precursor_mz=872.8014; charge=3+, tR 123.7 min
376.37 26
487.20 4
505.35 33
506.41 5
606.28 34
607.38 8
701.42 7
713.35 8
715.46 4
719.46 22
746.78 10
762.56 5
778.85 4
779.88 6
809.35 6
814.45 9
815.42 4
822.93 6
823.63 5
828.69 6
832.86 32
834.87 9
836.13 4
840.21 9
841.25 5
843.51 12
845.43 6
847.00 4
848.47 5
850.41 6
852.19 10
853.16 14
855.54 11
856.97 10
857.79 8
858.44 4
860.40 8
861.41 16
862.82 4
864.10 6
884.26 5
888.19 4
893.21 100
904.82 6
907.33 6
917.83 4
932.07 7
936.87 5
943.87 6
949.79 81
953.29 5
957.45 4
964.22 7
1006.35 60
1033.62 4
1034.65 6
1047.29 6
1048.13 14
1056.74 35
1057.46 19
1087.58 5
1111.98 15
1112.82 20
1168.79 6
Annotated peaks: {"376.37": "y1 +K(tmt)", "505.35": "y2 +E", "606.28": "y3 +T", "719.46": "y4 +L", "832.86": "y5 +I", "713.35": "b4", "1168.79": "b7 +YEY", "843.51": "b11++", "893.21": "b12++ +V", "949.79": "b13++ +I", "1006.35": "b14++ +L", "1056.74": "b15++ +T", "701.42": "y4-H2O", "814.45": "y5-H2O", "834.87": "b11-NH3++ or b11-H2O++", "506.41": "y2 isotope", "607.38": "y3 isotope", "815.42": "y5-H2O isotope"}
Top hit: (tmt)-ELAK(ac)YEYMEEQVILTEK(tmt) (prob. 0.99)
Formula: C113[13C]8H192N22[15N]2O37S
Theoretical neutral mass: 2615.3810 Da
Error: +0.5 ppm
Explained intensity: 59%
Cleavages seen: 8 of 16
Protein: Diamine acetyltransferase 1 (SAT1, P21673)
Protein positions: 23-39
Precursor neutral mass: 2615.382 Da
Residues the ladder does not order: E1-K4, Y5-Y7, M8-Q11

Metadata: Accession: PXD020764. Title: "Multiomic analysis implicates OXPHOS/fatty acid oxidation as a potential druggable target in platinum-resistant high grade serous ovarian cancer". The sample originates from Homo sapiens. The proteins underwent trypsin digestion. The peptide ions were fragmented by CID; the mass spectrometer was Orbitrap Fusion. MS2 resolution: low (0.5 m/z tolerance).